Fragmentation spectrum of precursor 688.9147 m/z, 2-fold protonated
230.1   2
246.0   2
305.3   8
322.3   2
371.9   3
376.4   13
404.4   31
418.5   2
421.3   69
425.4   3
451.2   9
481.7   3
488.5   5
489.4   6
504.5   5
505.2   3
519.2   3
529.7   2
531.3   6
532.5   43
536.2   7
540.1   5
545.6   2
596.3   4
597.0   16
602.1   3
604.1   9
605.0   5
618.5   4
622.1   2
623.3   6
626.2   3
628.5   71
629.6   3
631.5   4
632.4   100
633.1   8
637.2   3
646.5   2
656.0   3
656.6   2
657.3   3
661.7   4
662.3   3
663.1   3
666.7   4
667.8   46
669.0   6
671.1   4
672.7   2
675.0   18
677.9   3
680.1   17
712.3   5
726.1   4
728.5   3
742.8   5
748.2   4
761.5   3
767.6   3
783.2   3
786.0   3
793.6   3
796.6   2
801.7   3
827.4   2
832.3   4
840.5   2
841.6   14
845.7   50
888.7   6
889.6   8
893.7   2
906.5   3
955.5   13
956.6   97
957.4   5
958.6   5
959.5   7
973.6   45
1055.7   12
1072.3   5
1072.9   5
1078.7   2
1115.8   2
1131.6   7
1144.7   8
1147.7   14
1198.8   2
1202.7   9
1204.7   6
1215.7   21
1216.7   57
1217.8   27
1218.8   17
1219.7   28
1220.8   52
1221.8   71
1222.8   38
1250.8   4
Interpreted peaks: y2-NH3 = 305.3, y2 = 322.3, a1 = 376.4, b1 = 404.4, y3 = 421.3, a2 = 504.5, b2 = 532.5, prec-H2O++ = 680.1, b5 = 841.6, y7 = 845.7, b6 = 956.6, y8 = 973.6, b7 = 1055.7, b8 = 1202.7
Assignment: (tmtpro)-VQPLVDVFR (0.99)
Modifications: a TMTpro tag on the N-terminus
Molecular formula: C58[13C]7H106N14[15N]2O16
Bond coverage: 6 of 8
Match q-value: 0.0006
Source protein: Tudor domain-containing protein 7 (Tdrd7, Q8K1H1)
Residues: 993-1001
Order taken from the database: P3-V5

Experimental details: Sample organism: Mus musculus. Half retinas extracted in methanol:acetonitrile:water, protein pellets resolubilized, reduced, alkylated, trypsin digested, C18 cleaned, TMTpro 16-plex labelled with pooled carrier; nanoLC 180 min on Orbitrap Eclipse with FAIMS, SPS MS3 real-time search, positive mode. The sample: material: retina; mixed conditions: nine mouse strains at 4, 12 and 18 months, both sexes, plus pooled carrier channel. Enzyme used for proteolysis: trypsin. Mass spectrometer Orbitrap Eclipse, fragmentation CID. Fragment tolerance: 0.5 m/z.